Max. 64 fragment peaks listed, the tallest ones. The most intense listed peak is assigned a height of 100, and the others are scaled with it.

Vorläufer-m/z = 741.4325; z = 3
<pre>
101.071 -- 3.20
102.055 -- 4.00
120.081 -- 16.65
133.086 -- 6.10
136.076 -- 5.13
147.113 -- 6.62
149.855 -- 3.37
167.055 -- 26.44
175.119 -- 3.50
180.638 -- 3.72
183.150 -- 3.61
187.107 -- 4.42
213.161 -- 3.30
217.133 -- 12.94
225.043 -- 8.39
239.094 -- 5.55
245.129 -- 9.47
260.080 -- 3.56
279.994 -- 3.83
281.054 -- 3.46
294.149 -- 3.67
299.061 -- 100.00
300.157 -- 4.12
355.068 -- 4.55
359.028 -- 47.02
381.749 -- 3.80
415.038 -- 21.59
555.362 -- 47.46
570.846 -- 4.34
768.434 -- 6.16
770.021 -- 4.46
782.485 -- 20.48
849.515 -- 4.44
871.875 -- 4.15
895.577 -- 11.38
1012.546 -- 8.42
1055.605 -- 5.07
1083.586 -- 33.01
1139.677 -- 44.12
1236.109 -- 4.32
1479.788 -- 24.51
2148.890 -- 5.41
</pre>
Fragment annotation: 175.119 -> y1 +R | 555.362 -> y5 | 782.485 -> y7 +NI | 895.577 -> y8 +I | 1139.677 -> y10 +PF | 768.434 -> b8 | 1012.546 -> b10 +PF | 1083.586 -> b11 +A | 120.081 -> immonium F
Best hit: RPLASGVSPFAPFINIPLVAR, 90%
Elemental formula: C105H168N28O25; Calculated monoisotopic mass: 2221.2735 Da; Precursor error: +1.0 ppm; Share of listed intensity explained: 35%; Neutral mass: 2221.276 Da; Order taken from the database: R1-S8, P9-F10, P12-F13, N15-I16, P17-A20

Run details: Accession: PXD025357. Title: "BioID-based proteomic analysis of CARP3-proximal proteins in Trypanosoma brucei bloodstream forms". The sample was sourced from Trypanosoma brucei. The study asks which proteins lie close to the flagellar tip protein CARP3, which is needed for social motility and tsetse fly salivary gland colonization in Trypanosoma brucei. Sample conditions: material: cells; time: bloodstream form. Proteolytic enzyme: trypsin. MS/MS acquired on Q Exactive. Note that fragments of known charge are reported as if singly charged.